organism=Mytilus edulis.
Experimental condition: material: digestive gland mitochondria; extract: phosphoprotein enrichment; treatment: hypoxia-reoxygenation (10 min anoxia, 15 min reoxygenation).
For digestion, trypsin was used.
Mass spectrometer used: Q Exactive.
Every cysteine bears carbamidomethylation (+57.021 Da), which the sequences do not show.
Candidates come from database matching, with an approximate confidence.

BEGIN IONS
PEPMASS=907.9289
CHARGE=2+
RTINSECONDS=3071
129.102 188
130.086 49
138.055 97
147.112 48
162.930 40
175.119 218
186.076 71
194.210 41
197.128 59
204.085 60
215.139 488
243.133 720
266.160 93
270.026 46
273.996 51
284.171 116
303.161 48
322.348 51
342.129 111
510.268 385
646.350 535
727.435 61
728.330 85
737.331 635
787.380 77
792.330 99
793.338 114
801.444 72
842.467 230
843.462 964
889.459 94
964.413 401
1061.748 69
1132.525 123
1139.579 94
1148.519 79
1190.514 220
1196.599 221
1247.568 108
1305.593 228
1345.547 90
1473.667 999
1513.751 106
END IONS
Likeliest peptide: ELVPEDYSTRDPEHK [99%]
Mods: none; Molecular formula: C78H119N21O29; Explained intensity: 51%; Bonds covered: 7 of 14; Residues the ladder does not order: E1-L2, P4-E5, Y7-D11, P12-E13
What each peak is:
129.102  y1-H2O
130.086  y1-NH3
147.112  y1
197.128  internal VP
215.139  a2
243.133  b2
266.160  y2-H2O
284.171  y2
342.129  internal PED
510.268  y4
728.330  y12-H2O 2+
737.331  y12 2+
1132.525  y9
1247.568  y10
1305.593  b11
1473.667  y12